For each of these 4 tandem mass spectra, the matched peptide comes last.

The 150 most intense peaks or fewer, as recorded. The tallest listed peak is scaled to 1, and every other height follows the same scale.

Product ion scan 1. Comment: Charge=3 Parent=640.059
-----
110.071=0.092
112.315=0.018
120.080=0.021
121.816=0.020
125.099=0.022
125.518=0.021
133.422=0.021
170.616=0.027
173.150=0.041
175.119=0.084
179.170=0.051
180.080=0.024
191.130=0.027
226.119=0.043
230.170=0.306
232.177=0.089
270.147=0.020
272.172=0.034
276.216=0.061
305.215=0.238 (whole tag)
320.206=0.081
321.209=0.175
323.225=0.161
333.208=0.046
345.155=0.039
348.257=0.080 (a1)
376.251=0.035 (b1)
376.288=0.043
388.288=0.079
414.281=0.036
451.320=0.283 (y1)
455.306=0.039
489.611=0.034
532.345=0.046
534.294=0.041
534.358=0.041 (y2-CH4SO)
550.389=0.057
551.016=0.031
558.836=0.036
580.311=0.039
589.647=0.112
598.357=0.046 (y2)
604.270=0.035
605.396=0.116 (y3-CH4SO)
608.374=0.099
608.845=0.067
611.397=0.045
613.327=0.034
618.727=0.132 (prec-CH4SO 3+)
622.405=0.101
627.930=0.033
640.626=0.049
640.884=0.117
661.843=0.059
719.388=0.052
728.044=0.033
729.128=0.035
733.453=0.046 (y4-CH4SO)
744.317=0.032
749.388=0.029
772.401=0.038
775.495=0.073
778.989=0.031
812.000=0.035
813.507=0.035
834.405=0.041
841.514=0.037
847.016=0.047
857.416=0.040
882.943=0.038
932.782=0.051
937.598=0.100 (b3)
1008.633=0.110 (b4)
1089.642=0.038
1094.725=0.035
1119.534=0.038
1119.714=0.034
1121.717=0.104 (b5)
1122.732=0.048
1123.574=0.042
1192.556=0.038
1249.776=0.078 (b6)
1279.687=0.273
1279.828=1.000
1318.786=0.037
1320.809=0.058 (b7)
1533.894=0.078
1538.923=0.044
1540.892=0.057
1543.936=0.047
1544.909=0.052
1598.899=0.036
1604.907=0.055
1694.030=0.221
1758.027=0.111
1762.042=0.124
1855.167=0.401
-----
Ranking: {"[TMTpro]-AK[TMTpro]EALQAM[Oxidation]K[TMTpro]": "90%"}
Modified residues: a TMTpro tag on the N-terminus, a TMTpro tag on K2, oxidation on M8 and a TMTpro tag on K9 | Monoisotopic mass: 1917.1539 Da | Observed mass: 1917.155 Da

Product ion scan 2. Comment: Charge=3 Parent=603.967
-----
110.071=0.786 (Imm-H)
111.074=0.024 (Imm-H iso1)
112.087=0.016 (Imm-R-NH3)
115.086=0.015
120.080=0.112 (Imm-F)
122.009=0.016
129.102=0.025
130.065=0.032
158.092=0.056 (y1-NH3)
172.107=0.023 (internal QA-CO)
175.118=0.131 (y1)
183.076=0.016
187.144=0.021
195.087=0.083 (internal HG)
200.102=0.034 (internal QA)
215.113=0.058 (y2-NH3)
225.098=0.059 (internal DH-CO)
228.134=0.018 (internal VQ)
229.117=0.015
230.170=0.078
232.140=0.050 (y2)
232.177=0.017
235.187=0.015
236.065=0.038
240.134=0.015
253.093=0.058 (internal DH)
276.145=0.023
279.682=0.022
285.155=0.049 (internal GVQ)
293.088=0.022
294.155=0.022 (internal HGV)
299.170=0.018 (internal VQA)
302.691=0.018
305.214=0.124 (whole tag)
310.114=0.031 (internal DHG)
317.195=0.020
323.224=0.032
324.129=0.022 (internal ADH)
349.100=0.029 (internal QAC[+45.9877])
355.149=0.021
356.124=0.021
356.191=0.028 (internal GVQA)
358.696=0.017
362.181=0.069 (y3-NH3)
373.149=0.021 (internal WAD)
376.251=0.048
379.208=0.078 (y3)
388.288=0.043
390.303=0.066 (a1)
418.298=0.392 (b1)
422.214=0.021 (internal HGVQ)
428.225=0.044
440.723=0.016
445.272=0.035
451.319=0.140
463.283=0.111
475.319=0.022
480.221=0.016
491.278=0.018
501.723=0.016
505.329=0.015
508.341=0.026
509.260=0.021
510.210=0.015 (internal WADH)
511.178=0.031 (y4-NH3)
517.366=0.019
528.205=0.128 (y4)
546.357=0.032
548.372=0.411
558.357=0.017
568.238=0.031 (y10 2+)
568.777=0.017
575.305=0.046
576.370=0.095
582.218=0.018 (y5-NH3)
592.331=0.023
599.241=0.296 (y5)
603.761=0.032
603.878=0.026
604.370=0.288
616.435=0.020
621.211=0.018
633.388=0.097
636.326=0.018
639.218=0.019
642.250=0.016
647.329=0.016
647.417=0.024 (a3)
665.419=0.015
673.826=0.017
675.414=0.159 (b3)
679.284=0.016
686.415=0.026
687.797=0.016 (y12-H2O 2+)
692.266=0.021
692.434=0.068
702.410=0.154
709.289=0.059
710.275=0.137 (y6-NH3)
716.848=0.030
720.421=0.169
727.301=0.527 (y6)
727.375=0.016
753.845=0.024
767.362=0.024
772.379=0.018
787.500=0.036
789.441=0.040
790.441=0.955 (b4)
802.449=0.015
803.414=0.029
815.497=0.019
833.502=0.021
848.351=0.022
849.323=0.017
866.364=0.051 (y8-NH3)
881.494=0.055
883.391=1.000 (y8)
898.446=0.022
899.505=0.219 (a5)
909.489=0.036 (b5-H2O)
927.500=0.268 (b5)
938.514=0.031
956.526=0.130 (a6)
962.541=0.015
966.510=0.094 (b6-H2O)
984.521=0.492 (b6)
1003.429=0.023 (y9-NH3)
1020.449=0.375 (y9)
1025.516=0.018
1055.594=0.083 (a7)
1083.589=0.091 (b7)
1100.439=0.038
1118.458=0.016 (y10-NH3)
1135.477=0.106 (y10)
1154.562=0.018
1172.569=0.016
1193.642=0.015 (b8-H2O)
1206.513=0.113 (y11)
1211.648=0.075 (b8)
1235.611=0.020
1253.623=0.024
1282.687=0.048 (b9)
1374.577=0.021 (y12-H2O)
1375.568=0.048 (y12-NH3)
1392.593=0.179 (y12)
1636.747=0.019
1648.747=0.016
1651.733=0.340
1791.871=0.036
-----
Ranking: {"[+304.2071]-LWADHGVQAC[+45.9877]FGR": "90%"}
Observed mass: 1808.879 Da

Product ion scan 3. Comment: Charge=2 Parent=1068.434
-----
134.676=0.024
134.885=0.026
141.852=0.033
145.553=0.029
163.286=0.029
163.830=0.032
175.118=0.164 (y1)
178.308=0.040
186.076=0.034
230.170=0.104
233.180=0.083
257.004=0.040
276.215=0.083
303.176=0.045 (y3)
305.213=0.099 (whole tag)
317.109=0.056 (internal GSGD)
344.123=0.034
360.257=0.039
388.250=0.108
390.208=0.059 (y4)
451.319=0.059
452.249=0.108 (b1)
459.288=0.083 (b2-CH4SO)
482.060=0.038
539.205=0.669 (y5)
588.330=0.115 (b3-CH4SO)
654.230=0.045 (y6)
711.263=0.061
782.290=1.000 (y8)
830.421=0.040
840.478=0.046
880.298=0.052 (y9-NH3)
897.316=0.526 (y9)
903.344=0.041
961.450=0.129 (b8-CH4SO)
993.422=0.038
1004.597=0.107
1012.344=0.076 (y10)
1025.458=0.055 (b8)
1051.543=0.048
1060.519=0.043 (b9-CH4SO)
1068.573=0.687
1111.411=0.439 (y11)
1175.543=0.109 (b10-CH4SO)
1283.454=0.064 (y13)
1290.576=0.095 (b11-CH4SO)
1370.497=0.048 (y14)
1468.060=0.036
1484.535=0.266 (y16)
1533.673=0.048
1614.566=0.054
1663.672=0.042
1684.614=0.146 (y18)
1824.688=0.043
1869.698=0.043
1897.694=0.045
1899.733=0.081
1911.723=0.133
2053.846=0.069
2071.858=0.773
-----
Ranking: {"[+304.2071]-M[+15.9949]AEGGSGDVDDAGDC[+45.9877]SGAR": "90%"}
Observed mass: 2134.853 Da

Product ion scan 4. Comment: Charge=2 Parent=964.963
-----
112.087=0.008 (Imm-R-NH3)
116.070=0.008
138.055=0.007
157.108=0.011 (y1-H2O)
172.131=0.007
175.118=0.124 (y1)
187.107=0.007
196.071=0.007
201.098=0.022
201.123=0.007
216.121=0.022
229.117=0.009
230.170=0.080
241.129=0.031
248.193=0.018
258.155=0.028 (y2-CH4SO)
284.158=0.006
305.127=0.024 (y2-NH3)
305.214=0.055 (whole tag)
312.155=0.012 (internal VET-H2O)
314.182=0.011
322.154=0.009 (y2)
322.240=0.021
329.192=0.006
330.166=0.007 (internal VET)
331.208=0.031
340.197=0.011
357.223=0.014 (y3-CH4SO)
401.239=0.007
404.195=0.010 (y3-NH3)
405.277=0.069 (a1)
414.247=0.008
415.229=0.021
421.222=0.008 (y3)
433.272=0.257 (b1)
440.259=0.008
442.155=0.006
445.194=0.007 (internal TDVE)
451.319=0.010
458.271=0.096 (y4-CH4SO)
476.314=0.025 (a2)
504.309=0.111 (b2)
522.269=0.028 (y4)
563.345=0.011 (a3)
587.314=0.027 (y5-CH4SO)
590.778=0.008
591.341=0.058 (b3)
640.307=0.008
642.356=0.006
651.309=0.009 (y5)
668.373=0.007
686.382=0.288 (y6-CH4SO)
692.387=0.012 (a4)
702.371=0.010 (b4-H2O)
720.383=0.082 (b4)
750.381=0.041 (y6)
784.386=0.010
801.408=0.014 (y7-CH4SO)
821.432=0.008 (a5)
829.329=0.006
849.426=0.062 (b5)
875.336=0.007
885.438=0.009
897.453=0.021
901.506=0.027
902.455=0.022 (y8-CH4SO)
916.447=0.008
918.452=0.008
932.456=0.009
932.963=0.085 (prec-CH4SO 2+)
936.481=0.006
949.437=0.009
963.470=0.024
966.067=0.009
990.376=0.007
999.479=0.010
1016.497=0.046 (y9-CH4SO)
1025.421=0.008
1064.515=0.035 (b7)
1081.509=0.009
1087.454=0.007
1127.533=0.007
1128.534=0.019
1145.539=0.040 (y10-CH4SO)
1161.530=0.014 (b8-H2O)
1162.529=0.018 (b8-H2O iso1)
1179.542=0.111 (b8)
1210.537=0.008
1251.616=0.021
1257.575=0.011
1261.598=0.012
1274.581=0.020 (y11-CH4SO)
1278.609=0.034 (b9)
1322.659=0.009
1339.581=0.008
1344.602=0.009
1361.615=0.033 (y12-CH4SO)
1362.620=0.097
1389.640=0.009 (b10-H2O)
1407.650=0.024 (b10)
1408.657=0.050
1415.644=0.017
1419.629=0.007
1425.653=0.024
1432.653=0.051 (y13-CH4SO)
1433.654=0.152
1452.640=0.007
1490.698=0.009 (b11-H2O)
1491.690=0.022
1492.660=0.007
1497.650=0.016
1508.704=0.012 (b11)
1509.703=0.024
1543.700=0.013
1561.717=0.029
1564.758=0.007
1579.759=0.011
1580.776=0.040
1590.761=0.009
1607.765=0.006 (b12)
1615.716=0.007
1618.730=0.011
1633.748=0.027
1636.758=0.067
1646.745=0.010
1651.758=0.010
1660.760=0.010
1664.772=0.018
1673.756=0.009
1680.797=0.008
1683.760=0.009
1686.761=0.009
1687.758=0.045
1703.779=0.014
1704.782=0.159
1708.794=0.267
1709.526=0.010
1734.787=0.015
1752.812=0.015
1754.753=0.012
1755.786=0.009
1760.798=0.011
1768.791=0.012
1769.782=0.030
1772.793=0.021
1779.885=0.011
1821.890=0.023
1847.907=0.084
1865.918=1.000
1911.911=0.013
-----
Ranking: {"[TMTpro]-QASEENTDVETVM[Oxidation]R": "99%"}
Modified residues: a TMTpro tag on the N-terminus and oxidation on M13 | Monoisotopic mass: 1927.9118 Da | Observed mass: 1927.911 Da

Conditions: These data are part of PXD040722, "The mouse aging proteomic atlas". Sample species: Mus musculus. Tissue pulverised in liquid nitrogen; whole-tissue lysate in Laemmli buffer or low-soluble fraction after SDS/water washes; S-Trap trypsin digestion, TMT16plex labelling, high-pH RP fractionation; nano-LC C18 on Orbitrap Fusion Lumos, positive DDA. The proteins had been digested by trypsin. Instrument of acquisition: Orbitrap Fusion Lumos.